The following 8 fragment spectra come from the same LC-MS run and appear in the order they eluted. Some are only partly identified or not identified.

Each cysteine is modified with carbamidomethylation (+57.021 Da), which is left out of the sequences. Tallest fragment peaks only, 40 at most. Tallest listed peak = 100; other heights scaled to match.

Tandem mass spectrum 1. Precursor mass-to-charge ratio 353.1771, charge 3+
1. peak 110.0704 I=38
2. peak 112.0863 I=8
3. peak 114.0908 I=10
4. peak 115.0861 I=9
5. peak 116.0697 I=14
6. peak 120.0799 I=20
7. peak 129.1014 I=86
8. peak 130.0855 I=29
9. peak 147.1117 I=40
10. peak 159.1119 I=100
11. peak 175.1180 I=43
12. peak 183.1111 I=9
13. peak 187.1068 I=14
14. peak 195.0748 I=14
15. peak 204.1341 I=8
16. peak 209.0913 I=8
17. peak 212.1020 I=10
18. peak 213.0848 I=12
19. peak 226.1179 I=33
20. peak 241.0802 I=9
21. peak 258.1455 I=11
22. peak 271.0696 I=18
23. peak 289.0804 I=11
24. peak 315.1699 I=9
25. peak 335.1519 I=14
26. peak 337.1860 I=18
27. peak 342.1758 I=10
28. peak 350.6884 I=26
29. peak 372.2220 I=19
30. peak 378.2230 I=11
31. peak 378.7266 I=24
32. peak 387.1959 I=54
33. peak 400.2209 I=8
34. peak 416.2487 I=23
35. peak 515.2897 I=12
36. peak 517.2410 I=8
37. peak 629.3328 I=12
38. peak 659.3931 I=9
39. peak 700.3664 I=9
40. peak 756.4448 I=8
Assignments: {"387.1959": "y3+", "175.1180": "y1+", "350.6884": "y6++", "629.3328": "y5+", "515.2897": "y4+", "258.1455": "y4++", "342.1758": "y6-NH3++", "241.0802": "b2-H2O+", "315.1699": "y5++", "700.3664": "y6+", "400.2209": "y7++", "112.0863": "immonium R-NH3"}
Leading candidate: EEVANKPDR
Conf.: almost certain
Modifications: none; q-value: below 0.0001; Source protein: Telomerase-binding protein EST1A (SMG6, Q86US8); Position in protein: 189-197; Order taken from the database: P7-D8

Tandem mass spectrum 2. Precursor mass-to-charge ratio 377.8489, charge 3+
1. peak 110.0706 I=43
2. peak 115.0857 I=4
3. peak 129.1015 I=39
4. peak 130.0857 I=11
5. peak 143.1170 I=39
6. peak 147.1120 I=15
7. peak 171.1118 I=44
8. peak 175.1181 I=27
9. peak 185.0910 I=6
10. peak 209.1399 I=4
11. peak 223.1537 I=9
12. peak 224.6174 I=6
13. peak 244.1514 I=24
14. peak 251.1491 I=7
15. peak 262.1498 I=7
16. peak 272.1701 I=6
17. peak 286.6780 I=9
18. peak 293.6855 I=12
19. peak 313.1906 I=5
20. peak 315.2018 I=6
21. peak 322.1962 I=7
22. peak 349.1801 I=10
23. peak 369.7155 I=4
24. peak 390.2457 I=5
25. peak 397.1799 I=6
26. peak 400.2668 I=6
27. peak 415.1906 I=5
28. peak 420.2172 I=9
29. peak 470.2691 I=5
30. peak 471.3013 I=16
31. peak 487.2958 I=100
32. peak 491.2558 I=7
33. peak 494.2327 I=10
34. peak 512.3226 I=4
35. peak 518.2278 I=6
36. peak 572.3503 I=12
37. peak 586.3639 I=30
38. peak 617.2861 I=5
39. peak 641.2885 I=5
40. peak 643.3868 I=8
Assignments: {"175.1181": "y1+", "494.2327": "b4-H2O+", "349.1801": "y3+", "420.2172": "y4+", "491.2558": "y5+", "262.1498": "y2+", "397.1799": "b3-H2O+", "641.2885": "b5+", "415.1906": "b3+"}
Leading candidate: EREPEAASSR
Conf.: highly likely
Modifications: none; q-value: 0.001; Source protein: Ubiquitin carboxyl-terminal hydrolase 39 (USP39, Q53GS9); Position in protein: 35-44; Order taken from the database: E1-E3, P4-E5

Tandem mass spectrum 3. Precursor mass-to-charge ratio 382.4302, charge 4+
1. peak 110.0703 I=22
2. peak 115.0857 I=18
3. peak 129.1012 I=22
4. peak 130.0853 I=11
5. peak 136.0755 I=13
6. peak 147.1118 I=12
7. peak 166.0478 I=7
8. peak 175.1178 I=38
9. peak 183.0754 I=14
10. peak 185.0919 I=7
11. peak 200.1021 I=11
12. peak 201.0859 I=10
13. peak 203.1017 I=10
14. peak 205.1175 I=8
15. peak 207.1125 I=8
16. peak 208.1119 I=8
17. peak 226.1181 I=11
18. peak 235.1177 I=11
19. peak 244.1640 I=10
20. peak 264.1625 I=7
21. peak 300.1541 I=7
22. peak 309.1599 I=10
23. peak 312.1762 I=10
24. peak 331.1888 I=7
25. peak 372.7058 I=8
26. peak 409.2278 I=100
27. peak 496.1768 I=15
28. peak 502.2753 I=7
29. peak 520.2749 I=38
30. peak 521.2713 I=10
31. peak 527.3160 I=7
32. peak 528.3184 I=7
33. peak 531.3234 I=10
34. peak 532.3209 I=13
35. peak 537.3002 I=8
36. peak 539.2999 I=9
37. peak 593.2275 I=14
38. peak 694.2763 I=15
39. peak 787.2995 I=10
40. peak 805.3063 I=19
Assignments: {"409.2278": "y3+", "175.1178": "y1+", "110.0703": "immonium H", "593.2275": "int. PHEDGG", "183.0754": "b2-NH3+", "200.1021": "b2+", "312.1762": "y2+", "309.1599": "y5-NH3++", "205.1175": "y3++"}
Leading candidate: AQTPHEDGGPQPHR
Conf.: highly likely
Modifications: none; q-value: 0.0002; Source protein: E3 ubiquitin-protein ligase TRIM56 (TRIM56, Q9BRZ2); Position in protein: 440-453; Order taken from the database: A1-Q2, T3-Q11

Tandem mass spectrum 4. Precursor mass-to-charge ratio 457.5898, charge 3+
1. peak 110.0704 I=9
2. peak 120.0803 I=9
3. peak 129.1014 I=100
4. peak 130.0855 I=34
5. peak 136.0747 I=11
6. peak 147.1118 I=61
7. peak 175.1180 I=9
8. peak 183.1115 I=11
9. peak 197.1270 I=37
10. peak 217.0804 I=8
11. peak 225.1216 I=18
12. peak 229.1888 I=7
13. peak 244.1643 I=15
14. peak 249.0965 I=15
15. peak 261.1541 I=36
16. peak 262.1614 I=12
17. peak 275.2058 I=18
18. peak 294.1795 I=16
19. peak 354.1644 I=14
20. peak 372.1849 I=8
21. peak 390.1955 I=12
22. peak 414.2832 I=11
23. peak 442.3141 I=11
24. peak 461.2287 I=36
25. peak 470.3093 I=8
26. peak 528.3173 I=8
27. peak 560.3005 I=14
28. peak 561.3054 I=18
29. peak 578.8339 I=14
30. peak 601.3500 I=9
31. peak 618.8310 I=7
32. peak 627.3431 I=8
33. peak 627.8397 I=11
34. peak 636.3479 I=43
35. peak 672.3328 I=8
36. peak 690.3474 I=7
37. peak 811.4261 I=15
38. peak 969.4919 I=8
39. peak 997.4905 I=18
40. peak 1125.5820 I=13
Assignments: {"129.1014": "y1-H2O+", "147.1118": "y1+", "636.3479": "y11++", "130.0855": "y1-NH3+", "578.8339": "y10++", "627.8397": "y11-NH3++", "136.0747": "immonium Y", "528.3173": "y9++", "627.3431": "y11-H2O++"}
Leading candidate: VDTLPYVPEPIK
Conf.: more likely than not
Other possibilities: LSPENNQVLTKK - less likely

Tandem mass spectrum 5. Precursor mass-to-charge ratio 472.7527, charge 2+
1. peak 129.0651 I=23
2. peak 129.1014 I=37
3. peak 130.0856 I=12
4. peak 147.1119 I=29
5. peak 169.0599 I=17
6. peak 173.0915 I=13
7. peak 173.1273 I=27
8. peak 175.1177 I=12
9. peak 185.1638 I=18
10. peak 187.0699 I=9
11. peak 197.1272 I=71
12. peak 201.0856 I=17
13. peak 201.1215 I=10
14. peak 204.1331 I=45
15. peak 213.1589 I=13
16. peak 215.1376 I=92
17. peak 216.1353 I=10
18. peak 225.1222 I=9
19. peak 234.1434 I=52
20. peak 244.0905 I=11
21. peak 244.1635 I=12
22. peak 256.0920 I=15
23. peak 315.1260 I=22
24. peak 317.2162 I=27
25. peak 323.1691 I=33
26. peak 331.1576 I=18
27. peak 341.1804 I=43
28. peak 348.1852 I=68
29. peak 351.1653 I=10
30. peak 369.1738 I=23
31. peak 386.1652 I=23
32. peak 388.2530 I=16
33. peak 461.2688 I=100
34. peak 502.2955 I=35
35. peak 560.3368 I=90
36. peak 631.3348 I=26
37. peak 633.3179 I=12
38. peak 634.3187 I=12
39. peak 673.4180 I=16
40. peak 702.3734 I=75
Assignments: {"215.1376": "a2+", "702.3734": "y7+", "204.1331": "y2+", "129.1014": "y1-H2O+", "502.2955": "y5+", "147.1119": "y1+", "317.2162": "y3+", "631.3348": "y6+", "386.1652": "int. AENA", "315.1260": "int. AEN", "388.2530": "y4+", "130.0856": "y1-NH3+", "225.1222": "b2-H2O+"}
Leading candidate: EIAENALGK
Conf.: almost certain
Modifications: none; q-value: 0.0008; Source protein: Heterogeneous nuclear ribonucleoprotein H3 (HNRNPH3, P31942); Position in protein: 68-76; Order taken from the database: E1-I2

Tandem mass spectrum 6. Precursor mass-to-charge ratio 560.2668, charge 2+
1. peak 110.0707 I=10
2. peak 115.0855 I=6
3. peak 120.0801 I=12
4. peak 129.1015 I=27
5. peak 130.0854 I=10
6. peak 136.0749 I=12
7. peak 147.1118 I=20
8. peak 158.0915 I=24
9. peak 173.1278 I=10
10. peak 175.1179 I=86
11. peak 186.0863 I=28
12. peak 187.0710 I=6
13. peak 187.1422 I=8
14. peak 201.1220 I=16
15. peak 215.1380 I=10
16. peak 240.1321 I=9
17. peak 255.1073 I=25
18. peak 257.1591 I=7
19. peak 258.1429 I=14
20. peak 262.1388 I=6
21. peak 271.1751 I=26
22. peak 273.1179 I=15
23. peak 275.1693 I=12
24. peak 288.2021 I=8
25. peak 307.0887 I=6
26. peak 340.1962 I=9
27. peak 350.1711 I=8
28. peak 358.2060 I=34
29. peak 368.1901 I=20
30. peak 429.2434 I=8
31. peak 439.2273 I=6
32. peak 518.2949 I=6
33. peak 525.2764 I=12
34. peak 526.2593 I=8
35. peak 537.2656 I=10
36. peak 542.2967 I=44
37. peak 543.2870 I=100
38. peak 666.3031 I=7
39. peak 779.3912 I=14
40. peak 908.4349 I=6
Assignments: {"129.1015": "y1-H2O+", "147.1118": "y1+", "779.3912": "y6+", "120.0801": "immonium F", "537.2656": "y4+", "130.0854": "y1-NH3+", "666.3031": "y5+", "908.4349": "y7+", "262.1388": "y2+"}
Leading candidate: NPELEFQDK
Conf.: highly likely
Modifications: none; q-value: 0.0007; Source protein: Phosphorylase b kinase regulatory subunit beta (PHKB, Q93100); Position in protein: 1013-1021; Order taken from the database: N1-P2, F6-Q7

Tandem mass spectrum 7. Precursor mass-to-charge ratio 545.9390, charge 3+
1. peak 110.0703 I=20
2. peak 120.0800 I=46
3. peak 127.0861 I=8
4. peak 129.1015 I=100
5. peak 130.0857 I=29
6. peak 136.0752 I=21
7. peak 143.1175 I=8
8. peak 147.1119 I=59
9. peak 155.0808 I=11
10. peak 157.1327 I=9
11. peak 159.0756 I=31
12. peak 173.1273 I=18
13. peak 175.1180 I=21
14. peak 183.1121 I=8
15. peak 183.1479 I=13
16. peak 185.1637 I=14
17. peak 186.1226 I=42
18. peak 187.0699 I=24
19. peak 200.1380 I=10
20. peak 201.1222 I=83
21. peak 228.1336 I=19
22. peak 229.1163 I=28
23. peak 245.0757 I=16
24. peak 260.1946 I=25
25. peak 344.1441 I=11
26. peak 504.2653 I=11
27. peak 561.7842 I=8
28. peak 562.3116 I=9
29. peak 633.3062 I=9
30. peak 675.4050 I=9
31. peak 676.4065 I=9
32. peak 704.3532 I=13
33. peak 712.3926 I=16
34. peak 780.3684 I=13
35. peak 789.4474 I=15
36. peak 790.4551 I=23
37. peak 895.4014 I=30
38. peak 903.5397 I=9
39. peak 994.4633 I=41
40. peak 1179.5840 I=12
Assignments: {"129.1015": "y1-H2O+", "201.1222": "a2+", "147.1119": "y1+", "120.0800": "immonium F", "186.1226": "int. GK", "994.4633": "y8+", "895.4014": "y7+", "130.0857": "y1-NH3+", "229.1163": "b2+", "260.1946": "y2+", "245.0757": "int. ED", "780.3684": "y6+", "704.3532": "y12++", "1179.5840": "y10+", "504.2653": "y4+", "344.1441": "b3+", "633.3062": "y5+", "561.7842": "y9++"}
Leading candidate: VEDLGKVDFEDEIK
Conf.: almost certain
Modifications: none; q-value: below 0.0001; Source protein: WD repeat-containing protein 48 (WDR48, Q8TAF3); Position in protein: 395-408; Order taken from the database: V1-E2, D11-E12

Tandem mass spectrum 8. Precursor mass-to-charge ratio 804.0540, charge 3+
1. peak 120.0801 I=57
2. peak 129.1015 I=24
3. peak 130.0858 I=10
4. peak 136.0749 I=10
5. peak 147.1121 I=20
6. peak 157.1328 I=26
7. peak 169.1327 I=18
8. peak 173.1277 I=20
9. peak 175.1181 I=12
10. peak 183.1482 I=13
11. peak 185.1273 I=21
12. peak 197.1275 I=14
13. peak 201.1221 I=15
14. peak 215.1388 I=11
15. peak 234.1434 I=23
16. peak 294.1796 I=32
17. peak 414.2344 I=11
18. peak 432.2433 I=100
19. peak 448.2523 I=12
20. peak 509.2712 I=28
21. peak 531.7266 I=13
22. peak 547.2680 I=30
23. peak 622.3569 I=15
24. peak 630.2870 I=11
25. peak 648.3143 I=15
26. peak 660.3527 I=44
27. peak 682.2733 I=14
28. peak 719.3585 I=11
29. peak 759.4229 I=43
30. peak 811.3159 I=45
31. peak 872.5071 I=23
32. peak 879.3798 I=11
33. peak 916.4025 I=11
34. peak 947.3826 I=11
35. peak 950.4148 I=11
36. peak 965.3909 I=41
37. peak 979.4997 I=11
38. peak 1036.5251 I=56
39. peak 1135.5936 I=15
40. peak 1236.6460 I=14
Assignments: {"432.2433": "y4+", "120.0801": "immonium F", "660.3527": "y6+", "759.4229": "y7+", "547.2680": "y5+", "157.1328": "a2+", "129.1015": "y1-H2O+", "234.1434": "y2+", "872.5071": "y8+", "185.1273": "b2+", "147.1121": "y1+", "648.3143": "b6+", "197.1275": "int. TL-H2O", "215.1388": "int. TL", "414.2344": "y4-H2O+", "879.3798": "b8+", "950.4148": "b9+", "130.0858": "y1-NH3+"}
Leading candidate: ALFCGVACALDSDGTLVLDPTSK
Conf.: almost certain
Modifications: only the fixed ones; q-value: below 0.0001; Source protein: Exosome complex component RRP46 (EXOSC5, Q9NQT4); Position in protein: 150-172; Order taken from the database: A1-L2, F3-V6, A7-C8, L10-T15, P20-T21

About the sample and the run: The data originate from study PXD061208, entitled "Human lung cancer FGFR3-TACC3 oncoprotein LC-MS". Biological source: Homo sapiens. The study looks for interaction partners that may mediate oncogenesis driven by the FGFR3-TACC3 fusion in lung cancer. FLAG immunoprecipitates from A549 cells expressing FGFR3 or one of two FGFR3-TACC3 fusion variants (FTS, FTL) were analysed by label-free quantitative proteomics. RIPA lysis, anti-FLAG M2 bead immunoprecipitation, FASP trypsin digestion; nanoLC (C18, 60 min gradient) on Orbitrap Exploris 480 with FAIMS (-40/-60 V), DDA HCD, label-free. The sample: strain: A549; material: cell lysate immunoprecipitate; extract: anti-FLAG immunoprecipitation. Protein cleavage by trypsin. The measurements used Orbitrap Exploris 480 as the mass spectrometer and HCD for fragmentation.